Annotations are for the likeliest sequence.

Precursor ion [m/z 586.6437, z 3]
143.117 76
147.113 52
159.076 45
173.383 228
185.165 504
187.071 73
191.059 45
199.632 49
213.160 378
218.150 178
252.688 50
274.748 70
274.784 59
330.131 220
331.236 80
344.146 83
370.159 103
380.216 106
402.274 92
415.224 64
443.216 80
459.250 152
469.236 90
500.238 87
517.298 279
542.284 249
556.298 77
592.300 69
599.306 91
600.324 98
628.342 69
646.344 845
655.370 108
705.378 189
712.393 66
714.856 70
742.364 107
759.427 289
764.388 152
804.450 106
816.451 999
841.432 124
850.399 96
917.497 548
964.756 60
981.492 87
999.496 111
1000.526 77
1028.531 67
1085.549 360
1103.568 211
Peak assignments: 147.113 -> y1+, 218.150 -> y2+, 331.236 -> y3+, 402.274 -> y4+, 517.298 -> y5+, 646.344 -> y6+, 759.427 -> y7+, 380.216 -> y7++, 816.451 -> y8+, 917.497 -> y9+, 459.250 -> y9++, 1103.568 -> y11+, 213.160 -> b2+, 542.284 -> b5+, 655.370 -> b6+, 712.393 -> b7+, 841.432 -> b8+, 999.496 -> b10+, 628.342 -> y6-H2O+, 1028.531 -> y10-H2O+, 1085.549 -> y11-H2O+, 714.856 -> y14-H2O++, 764.388 -> y15-H2O++, 981.492 -> b10-H2O+, 185.165 -> a2+, 159.076 -> int(TG), 187.071 -> int(GE), 330.131 -> int(VDD), 344.146 -> int(DDL), 443.216 -> int(VDDL)
Assignment: IVVDDLGETGLEDAIAK, near certain
PTMs: none | Calculated mass: 1756.9095 Da | Explained intensity: 78% | Bond coverage: 13 of 16 | Protein's organism: Ferrimicrobium acidiphilum | Peptide ends: one end was not made by the enzyme

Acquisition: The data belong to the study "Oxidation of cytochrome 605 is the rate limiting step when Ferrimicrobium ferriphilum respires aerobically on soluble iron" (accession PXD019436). Sample from Ferrimicrobium acidiphilum DSM 19497. Sample conditions: strain: DSM 19497; material: cells. The sample was digested using trypsin. The instrument was Orbitrap Fusion, and the fragmentation method was HCD.